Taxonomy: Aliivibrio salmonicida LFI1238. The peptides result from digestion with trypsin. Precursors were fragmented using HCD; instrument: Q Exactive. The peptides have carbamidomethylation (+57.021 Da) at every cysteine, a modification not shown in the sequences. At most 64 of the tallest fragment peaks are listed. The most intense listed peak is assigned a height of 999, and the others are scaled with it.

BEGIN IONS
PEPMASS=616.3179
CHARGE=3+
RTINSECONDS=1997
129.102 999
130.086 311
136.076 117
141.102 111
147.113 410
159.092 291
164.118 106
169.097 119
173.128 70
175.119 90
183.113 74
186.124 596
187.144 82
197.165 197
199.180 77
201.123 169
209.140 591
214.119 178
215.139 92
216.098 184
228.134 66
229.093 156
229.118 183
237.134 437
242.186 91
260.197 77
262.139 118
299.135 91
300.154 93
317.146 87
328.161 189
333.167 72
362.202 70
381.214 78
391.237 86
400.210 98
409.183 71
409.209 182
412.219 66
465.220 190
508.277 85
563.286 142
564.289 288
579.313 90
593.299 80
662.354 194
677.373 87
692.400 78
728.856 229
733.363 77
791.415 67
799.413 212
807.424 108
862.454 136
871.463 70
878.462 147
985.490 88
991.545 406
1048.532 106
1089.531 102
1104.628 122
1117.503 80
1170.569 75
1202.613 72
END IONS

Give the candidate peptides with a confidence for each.
HVNNVLNAWHVGDMIK (0.99)

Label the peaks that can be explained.
129.102 (y1-H2O) | 130.086 (y1-NH3) | 147.113 (y1) | 159.092 (imm W) | 186.124 (int. VN-CO) | 209.140 (a2) | 214.119 (int. VN) | 228.134 (int. LN) | 229.093 (int. NN) | 237.134 (b2) | 242.186 (y2-H2O) | 260.197 (y2) | 328.161 (int. VNN) | 333.167 (b3-H2O) | 391.237 (y3) | 400.210 (y7 2+) | 409.183 (int. HVGD) | 465.220 (b4) | 563.286 (y5) | 564.289 (b5) | 593.299 (b10 2+) | 662.354 (y6) | 677.373 (b6) | 728.856 (b13 2+) | 791.415 (b7) | 799.413 (y7) | 862.454 (b8) | 985.490 (y8) | 1048.532 (b9) | 1170.569 (y10)

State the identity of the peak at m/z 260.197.
The ion y2 accounts for m/z 260.197: the last 2 residues (IK), charge 1+.

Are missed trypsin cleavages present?
No site was missed.

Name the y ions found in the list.
y1, y2, y3, y5, y6, y7, y8 and y10.

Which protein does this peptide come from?
Membrane protein (VSAL_II0322, B6EQU8), residues 191 to 206.